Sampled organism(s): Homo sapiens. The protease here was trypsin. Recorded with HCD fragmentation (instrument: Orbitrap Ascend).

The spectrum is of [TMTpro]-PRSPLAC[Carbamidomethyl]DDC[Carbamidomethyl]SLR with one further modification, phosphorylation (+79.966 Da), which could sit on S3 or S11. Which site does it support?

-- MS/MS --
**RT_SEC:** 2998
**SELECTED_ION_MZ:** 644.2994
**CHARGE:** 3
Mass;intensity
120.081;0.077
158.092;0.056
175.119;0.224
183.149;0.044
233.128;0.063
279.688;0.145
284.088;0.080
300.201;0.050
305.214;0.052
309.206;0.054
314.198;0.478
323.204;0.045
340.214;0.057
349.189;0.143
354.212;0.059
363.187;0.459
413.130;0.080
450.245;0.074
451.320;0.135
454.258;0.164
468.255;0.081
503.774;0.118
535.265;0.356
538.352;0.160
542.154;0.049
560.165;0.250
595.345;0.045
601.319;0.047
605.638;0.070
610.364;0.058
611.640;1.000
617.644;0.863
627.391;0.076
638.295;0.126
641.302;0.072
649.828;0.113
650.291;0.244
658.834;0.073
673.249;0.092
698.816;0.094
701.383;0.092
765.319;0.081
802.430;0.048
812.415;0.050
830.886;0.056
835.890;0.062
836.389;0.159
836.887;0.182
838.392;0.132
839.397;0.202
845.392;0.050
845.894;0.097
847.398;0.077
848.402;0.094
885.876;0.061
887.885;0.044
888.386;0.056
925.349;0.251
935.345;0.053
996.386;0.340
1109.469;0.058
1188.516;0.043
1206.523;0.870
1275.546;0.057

The site is S3: [TMTpro]-PRS[Phospho]PLAC[Carbamidomethyl]DDC[Carbamidomethyl]SLR. It is S3, and not S11, that fits b3++ at 363.187, y4 at 535.265 and y10 at 1206.523.

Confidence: near certain, 99%
Fragment assignments: y1 175.119, y4 535.265, y5 650.291, y6 765.319, y7 925.349, y8 996.386, y9 1109.469, y10 1206.523, b2++ 279.688, b3++ 363.187, b5++ 468.255, b6++ 503.774, b8++ 641.302, b9++ 698.816, y1-NH3 158.092, y10-H2O 1188.516, y11-H3PO4 1275.546, b3-H3PO4 627.391, b3-H3PO4++ 314.198, b9-H3PO4++ 649.828, parent-H3PO4+++ 611.640, parent-H2O+++ 638.295, whole tag 305.214